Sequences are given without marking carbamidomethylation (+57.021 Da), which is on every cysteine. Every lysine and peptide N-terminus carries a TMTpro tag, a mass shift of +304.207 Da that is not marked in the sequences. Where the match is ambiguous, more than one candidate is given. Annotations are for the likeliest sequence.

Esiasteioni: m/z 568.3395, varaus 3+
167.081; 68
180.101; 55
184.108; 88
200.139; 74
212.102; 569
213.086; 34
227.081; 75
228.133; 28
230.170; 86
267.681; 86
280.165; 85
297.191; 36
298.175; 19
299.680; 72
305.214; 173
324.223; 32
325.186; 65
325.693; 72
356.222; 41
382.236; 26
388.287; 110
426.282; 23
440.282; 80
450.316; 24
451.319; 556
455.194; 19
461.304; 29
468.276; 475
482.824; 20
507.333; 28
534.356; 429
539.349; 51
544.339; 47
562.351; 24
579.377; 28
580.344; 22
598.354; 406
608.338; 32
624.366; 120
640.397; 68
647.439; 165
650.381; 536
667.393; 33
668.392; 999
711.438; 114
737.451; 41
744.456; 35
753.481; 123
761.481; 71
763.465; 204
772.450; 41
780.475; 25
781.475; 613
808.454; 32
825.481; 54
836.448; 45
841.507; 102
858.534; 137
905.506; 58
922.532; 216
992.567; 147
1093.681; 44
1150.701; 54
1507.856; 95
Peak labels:
184.108 int(PN-CO)
200.139 int(NI-CO)
212.102 int(PN)
228.133 int(NI)
267.681 y2-CH4SO++
299.680 y2++
305.214 tag ion
324.223 y3-CH4SO++
325.186 int(LPN)
356.222 y3++
440.282 a1
451.319 y1
468.276 b1
534.356 y2-CH4SO
539.349 a2
580.344 y2-H2O
598.354 y2
640.397 a3
647.439 y3-CH4SO
650.381 b3-H2O
668.392 b3
711.438 y3
753.481 a4
761.481 y4-CH4SO
763.465 b4-H2O
781.475 b4
808.454 y4-NH3
825.481 y4
858.534 y5-CH4SO
905.506 y5-NH3
922.532 y5
992.567 b6
Proposed peptide: YVTLPNIM[Oxidation]K (secure)
Modified residues: oxidation on M8; Molecular formula: C66[13C]14H133N13[15N]4O20S; Explained intensity: 81%; Cleavages seen: 7 of 8; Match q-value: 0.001; Order not fixed by the main ion series: V2-T3

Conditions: Digestion protease: trypsin. MS/MS acquired on Orbitrap Exploris 480. Processing: isotope clusters collapsed and converted to charge 1; other peaks left as measured.